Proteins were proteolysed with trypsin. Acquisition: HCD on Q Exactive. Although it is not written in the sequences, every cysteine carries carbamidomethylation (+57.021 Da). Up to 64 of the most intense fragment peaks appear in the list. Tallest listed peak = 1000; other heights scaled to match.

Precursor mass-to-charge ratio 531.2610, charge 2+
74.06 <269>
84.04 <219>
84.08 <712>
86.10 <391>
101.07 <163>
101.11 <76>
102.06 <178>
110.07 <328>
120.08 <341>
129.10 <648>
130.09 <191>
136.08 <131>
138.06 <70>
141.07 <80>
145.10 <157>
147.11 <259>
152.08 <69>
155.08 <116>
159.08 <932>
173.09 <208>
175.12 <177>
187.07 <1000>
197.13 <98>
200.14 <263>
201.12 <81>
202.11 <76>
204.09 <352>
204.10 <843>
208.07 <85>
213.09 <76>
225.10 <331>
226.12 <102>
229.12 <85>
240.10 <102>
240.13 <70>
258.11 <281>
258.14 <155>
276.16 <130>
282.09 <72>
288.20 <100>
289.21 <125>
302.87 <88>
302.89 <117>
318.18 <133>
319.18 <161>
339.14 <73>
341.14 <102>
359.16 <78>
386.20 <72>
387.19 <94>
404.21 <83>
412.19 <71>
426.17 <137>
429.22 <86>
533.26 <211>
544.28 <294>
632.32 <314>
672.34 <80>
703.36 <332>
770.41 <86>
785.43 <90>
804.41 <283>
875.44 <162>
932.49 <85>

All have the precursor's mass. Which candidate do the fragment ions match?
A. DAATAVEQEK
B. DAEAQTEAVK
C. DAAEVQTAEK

Choose A, DAATAVEQEK. Matched b and y ions by option: 11 for A, 3 for B and 6 for C.

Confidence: very high, 99%
Fragment annotation: {"b2": 187.07, "a2": 159.08, "immonium K-NH3": 84.08, "y1-H2O": 129.10, "y6": 703.36, "y5": 632.32, "y7": 804.41, "b3": 258.11, "immonium T": 74.06, "y1": 147.11, "immonium E-H2O": 84.04, "y4": 533.26, "y1-NH3": 130.09, "immonium E": 102.06, "immonium Q": 101.07, "y8": 875.44, "y2-H2O": 258.14, "y2": 276.16, "b3-H2O": 240.10, "b4-H2O": 341.14, "y3-NH3": 387.19, "y8-H2O++": 429.22, "y3": 404.21, "b4": 359.16, "immonium K": 101.11, "y3-H2O": 386.20, "b5-H2O": 412.19}
Probable co-eluting peptide: KFLQPGSQR (2+, m/z 530.80): y1 175.12, y5 544.28, y6 672.34, y7 785.43, y8 932.49